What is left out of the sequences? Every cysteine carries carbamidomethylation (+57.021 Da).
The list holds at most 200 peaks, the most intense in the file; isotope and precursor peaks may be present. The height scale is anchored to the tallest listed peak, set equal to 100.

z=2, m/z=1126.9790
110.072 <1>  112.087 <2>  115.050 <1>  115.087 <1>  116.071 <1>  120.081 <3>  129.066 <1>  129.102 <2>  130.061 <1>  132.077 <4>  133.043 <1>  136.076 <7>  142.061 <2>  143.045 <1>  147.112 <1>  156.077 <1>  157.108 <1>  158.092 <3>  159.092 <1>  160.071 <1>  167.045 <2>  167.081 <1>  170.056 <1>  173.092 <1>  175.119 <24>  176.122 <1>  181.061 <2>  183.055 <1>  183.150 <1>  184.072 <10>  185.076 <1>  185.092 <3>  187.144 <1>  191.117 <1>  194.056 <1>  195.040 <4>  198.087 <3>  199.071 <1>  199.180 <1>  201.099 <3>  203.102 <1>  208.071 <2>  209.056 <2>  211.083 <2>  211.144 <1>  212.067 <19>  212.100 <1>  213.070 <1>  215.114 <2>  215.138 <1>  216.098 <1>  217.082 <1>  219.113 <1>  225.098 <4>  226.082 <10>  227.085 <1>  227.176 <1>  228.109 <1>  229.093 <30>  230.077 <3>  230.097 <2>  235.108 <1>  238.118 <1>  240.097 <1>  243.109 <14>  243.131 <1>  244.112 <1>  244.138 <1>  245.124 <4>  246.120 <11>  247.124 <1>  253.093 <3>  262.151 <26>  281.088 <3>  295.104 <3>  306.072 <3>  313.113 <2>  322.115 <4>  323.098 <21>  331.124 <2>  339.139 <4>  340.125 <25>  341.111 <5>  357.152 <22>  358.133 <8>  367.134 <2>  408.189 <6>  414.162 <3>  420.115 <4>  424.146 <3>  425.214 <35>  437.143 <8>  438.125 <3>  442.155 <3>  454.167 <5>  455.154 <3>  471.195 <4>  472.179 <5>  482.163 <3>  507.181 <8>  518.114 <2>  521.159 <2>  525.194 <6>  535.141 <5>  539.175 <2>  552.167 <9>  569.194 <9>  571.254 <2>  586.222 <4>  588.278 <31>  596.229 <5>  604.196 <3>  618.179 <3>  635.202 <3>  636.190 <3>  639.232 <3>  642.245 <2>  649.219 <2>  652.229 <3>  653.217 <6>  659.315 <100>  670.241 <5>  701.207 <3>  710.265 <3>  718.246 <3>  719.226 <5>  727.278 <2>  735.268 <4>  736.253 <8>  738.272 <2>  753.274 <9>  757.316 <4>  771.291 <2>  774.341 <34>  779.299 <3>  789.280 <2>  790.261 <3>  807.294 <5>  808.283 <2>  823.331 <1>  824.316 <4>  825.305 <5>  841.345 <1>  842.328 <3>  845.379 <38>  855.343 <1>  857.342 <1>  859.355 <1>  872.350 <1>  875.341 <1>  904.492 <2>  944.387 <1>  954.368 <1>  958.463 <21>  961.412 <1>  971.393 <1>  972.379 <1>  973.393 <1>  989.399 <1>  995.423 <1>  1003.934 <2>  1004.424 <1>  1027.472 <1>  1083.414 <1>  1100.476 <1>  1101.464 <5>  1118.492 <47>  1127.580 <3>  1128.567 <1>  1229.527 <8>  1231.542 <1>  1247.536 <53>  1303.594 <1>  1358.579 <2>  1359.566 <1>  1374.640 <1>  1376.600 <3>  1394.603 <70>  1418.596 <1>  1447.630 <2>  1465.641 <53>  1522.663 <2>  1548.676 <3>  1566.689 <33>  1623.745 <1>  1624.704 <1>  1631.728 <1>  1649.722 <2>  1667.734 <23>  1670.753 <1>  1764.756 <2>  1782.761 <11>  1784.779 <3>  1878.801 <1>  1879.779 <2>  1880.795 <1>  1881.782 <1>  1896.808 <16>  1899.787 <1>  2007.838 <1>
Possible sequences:
- NNQNDTTAFECLADAYYSR: almost certain, 99%
Chemical formula: C94H137N27O36S
Calculated monoisotopic mass: 2251.9440 Da
Error: -0.3 ppm
Explained intensity: 73%
Bonds covered: 17 of 18
Observed mass: 2251.943 Da
Residues whose order the peaks leave open: none
Identified fragments: 175.119 y1 | 262.151 y2 | 425.214 y3 | 588.278 y4 | 659.315 y5 | 774.341 y6 | 845.379 y7 | 958.463 y8 | 1118.492 y9 | 1247.536 y10 | 1394.603 y11 | 1465.641 y12 | 1566.689 y13 | 1667.734 y14 | 1782.761 y15 | 1896.808 y16 | 229.093 b2 | 357.152 b3 | 471.195 b4 | 586.222 b5 | 859.355 b8 | 157.108 y1-H2O | 158.092 y1-NH3 | 244.138 y2-H2O | 245.124 y2-NH3 | 408.189 y3-NH3 | 571.254 y4-NH3 | 757.316 y6-NH3 | 1100.476 y9-H2O | 1101.464 y9-NH3 | 1229.527 y10-H2O | 1376.600 y11-H2O | 1447.630 y12-H2O | 1548.676 y13-H2O | 1649.722 y14-H2O | 1764.756 y15-H2O | 1878.801 y16-H2O | 1879.779 y16-NH3 | 2007.838 y17-NH3 | 1003.934 y17-H2O++ | 211.083 b2-H2O | 212.067 b2-NH3 | 339.139 b3-H2O | 340.125 b3-NH3 | 454.167 b4-NH3 | 569.194 b5-NH3 | 670.241 b6-NH3 | 771.291 b7-NH3 | 841.345 b8-H2O | 842.328 b8-NH3 | 989.399 b9-NH3 | 201.099 a2 | 173.092 int TA | 185.092 int TT-H2O | 191.117 int AF-CO | 199.071 int DT-H2O | 203.102 int TT | 215.114 int NQ-CO | 217.082 int DT | 219.113 int AF | 230.077 int ND | 235.108 int AY | 243.109 int NQ | 313.113 int NDT-H2O | 331.124 int NDT | 358.133 int QND | 472.179 int NQND | 112.087 Imm-R-NH3 | 120.081 Imm-F | 133.043 Imm-C(cam) | 136.076 Imm-Y | 176.122 y1 13C | 213.070 b2-NH3 13C | 230.097 b2 13C | 244.112 int NQ 13C | 1880.795 y16-NH3 13C

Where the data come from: Organisms in this study: Spodoptera frugiperda and Trichoplusia ni. Recorded for this sample: strain: Sf21; material: cells; extract: tryptic peptides, high pH reversed-phase prefractionated; method: MaxQuant Andromeda peak list, HCD FTMS. Protein cleavage by trypsin. Fragment m/z values are singly charged equivalents where a charge could be assigned, and as recorded otherwise.